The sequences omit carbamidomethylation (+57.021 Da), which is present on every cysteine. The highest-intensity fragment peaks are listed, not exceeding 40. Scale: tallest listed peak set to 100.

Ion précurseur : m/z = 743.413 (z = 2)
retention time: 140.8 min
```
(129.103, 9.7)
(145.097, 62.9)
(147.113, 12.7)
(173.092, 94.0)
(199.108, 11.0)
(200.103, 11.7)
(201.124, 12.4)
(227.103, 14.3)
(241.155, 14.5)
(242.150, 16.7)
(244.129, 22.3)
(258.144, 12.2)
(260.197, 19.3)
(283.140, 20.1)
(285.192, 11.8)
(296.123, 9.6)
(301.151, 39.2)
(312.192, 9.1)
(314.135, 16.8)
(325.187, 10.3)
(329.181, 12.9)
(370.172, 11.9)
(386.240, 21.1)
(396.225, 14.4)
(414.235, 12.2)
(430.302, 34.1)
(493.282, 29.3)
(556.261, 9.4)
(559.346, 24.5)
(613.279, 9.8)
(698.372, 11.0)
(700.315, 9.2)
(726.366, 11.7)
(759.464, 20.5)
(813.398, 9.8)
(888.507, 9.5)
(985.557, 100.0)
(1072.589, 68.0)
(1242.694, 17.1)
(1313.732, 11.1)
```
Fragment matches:
y1-H2O 129.103
a2 145.097
y1 147.113
b2 173.092
internal PE-CO 199.108
internal AAG 200.103
internal LS 201.124
internal PE 227.103
internal AGL 242.150
b3 244.129
internal GLS 258.144
y2 260.197
b4-H2O 283.140
internal SPE-H2O 296.123
b4 301.151
internal SPE 314.135
internal AGLS 329.181
a5 386.240
b5-H2O 396.225
b5 414.235
y4 430.302
y9(2+) 493.282
internal PESIE 556.261
y5 559.346
internal PESIEG 613.279
y7 759.464
y8 888.507
y9 985.557
y10 1072.589
y12 1242.694
y13 1313.732
Candidates:
#1 TAAGLSPESIEGILK (confidence 0.99)
Mods: none
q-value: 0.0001
From protein: DAF-16/FOXO Controlled, germline Tumor affecting (dct-16, Q9XX57)
Observed mass: 1484.811 Da

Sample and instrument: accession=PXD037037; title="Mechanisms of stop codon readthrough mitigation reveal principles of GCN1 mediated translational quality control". Organisms in this study: Caenorhabditis elegans and Homo sapiens. Protein cleavage by trypsin. Instrument: Q Exactive HF (fragmentation by HCD).